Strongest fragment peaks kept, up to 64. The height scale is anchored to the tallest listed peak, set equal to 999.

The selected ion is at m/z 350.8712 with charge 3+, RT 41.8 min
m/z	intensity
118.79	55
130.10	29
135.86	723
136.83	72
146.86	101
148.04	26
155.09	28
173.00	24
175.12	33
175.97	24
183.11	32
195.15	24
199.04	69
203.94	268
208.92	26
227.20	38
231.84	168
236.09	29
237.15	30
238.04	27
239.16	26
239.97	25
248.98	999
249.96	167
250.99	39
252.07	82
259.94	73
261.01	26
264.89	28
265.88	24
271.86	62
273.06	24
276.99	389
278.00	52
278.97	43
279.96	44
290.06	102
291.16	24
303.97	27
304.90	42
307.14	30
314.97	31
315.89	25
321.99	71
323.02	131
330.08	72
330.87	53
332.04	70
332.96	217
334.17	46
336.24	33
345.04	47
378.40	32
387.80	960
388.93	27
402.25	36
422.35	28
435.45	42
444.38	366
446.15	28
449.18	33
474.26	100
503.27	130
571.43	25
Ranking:
1. YLDGVTVRK | 0.99
Molecular formula: C47H79N13O14; Theoretical neutral mass: 1049.5869 Da; Precursor mass error: +4.6 ppm; Bonds covered: 6 of 8; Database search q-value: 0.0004; Protein: Leucine--tRNA ligase (leuS, Q8XBN8); Location: 838-846; Organism: Escherichia coli; Residues the ladder does not order: D3-G4, V7-R8
Peak assignments: {"146.86": "y1", "402.25": "y3", "503.27": "y4", "252.07": "y4 2+", "387.80": "y7 2+", "444.38": "y8 2+", "276.99": "b2", "449.18": "b4", "248.98": "a2", "135.86": "immonium Y"}

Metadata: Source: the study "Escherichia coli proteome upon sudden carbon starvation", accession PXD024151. Sampled organism(s): Escherichia coli. Recorded for this sample: material: cells. Protease used: trypsin. Instrument: LTQ Orbitrap Elite; fragmentation: CID. The fragment scans are low resolution (about ±0.5 m/z).